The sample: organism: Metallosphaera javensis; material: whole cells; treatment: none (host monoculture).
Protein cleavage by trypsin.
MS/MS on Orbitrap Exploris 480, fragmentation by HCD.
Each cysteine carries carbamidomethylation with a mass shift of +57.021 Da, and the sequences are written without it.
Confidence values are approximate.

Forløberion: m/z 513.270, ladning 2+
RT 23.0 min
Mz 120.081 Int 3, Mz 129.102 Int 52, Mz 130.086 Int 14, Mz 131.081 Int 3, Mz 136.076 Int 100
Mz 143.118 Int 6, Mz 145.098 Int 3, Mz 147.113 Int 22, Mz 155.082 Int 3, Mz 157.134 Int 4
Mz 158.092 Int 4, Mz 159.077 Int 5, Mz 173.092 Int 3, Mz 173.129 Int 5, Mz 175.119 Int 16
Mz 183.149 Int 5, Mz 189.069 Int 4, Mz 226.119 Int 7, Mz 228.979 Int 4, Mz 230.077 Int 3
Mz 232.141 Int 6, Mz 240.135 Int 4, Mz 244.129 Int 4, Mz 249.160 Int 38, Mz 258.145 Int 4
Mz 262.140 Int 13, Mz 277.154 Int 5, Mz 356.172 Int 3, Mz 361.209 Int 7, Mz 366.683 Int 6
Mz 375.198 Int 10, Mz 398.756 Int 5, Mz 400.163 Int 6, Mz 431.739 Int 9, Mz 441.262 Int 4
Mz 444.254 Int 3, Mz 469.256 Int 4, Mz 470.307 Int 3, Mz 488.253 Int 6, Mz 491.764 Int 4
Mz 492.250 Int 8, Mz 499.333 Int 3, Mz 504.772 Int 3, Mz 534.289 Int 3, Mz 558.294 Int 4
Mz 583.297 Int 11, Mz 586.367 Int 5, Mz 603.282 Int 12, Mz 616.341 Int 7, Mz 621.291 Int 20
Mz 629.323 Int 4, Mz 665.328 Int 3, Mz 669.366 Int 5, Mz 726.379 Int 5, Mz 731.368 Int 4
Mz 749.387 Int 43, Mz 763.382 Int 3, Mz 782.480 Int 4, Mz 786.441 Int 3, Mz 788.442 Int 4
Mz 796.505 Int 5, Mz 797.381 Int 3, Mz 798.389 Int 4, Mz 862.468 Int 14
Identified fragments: 147.113 (y1), 262.140 (y2), 361.209 (y3), 492.250 (y4), 621.291 (y5), 749.387 (y6), 375.198 (y6^2+), 862.468 (y7), 431.739 (y7^2+), 277.154 (b2), 534.289 (b4), 665.328 (b5), 129.102 (y1-18), 130.086 (y1-17), 244.129 (y2-18), 603.282 (y5-18), 731.368 (y6-18), 366.683 (y6-17^2+), 249.160 (a2), 240.135 (int(KE-18)), 258.145 (int(KE)), 488.253 (int(KEMV)), 136.076 (Y immonium)
Call: YLKEMVDK
Probability correct: 99%
Mods: none; Intensity explained: 68%; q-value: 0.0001; Stretches of unproven order: none